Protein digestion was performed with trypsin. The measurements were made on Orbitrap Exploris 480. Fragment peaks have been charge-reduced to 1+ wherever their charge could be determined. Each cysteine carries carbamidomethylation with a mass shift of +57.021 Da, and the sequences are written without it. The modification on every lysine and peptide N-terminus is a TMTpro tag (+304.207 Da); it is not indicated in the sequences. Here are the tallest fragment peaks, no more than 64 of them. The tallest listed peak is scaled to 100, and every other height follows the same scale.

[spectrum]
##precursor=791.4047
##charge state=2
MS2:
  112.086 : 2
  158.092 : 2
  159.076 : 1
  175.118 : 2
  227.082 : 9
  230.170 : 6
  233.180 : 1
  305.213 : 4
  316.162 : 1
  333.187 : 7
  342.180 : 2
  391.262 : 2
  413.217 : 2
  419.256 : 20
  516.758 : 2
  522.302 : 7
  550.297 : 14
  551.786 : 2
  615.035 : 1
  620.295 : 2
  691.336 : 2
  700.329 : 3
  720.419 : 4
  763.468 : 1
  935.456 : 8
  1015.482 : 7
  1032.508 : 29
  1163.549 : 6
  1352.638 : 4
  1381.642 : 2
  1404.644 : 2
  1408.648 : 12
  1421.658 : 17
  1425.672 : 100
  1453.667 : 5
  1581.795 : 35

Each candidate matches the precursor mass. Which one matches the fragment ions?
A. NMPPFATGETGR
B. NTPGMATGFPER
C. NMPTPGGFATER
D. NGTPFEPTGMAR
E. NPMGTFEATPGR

A = NMPPFATGETGR. Matched ions (b and y): 10 for A, 3 for B, 7 for C, 3 for D and 4 for E.

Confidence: firm, 99%
Assignments: 112.086 is immonium R-NH3; 158.092 is y1-NH3; 175.118 is y1; 305.213 is tag ion; 316.162 is y3-NH3; 333.187 is y3; 342.180 is internal PPF; 391.262 is a1; 413.217 is internal PPFA; 419.256 is b1; 516.758 is y10++; 522.302 is a2; 550.297 is b2; 620.295 is y6; 691.336 is y7; 935.456 is y9; 1015.482 is y10-NH3; 1032.508 is y10; 1163.549 is y11; 1581.795 is parent